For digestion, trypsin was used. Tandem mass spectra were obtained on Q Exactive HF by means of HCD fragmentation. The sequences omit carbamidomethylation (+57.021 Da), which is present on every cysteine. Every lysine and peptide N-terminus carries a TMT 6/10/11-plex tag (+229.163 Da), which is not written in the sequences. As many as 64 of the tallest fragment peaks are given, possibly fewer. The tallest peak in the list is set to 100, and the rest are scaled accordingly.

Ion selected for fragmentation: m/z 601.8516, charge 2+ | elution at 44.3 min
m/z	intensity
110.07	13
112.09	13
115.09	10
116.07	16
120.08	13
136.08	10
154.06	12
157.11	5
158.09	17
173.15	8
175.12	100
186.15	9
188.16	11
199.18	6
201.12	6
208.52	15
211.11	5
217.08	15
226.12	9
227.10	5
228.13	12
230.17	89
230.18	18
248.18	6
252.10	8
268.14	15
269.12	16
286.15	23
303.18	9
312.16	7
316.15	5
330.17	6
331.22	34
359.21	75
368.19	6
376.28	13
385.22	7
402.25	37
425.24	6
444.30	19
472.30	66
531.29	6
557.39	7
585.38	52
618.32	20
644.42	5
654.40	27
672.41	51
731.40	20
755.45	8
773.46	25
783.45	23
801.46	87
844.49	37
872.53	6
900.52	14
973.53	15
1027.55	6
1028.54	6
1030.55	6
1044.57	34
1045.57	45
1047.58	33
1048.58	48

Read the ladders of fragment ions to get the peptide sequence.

The 2+ precursor ion, m/z 601.8516, has neutral mass 1201.689 Da.

y series, read from the C-terminus, beginning at water plus a proton (19.018):
y1 175.12: +156.10 = R
y2 303.18: +128.06 = Q
y3 402.25: +99.07 = V
y4 531.29: +129.04 = E
y5 618.32: +87.03 = S
y6 731.40: +113.08 = L/I
y7 844.49: +113.09 = L/I
End of the y ladder to MH+: 358.21 = E with the terminal +229.16

The b ions, taken from the N-terminus, build up from a proton (1.007):
b1 359.21: +358.20 = E with the terminal +229.16
b2 472.30: +113.09 = L/I
b3 585.38: +113.08 = L/I
b4 672.41: +87.03 = S
b5 801.46: +129.05 = E
b6 900.52: +99.06 = V
Remaining mass between the last b ion and MH+ - H2O: 284.17 = maybe Q + R; order not shown

The peptide matched here is EIISEVQR; its mass is calculated as 1201.687 Da. Note that the steps do not separate L from I.

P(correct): 99%
Peak annotations:
ion	m/z
y1	175.12
y2	303.18
y3	402.25
y4	531.29
y5	618.32
y6	731.40
y7	844.49
b1	359.21
b2	472.30
b3	585.38
b4	672.41
b5	801.46
b6	900.52
y1-H2O	157.11
y1-NH3	158.09
y2-NH3	286.15
y3-NH3	385.22
b4-H2O	654.40
b5-H2O	783.45
a1	331.22
a2	444.30
a3	557.39
a4	644.42
a5	773.46
a6	872.53
internal-IS	201.12
internal-SE	217.08
internal-VQ	228.13
internal-ISE-H2O	312.16
internal-SEV	316.15
internal-ISE	330.17
Imm-R-NH3	112.09
cleaved tag	230.17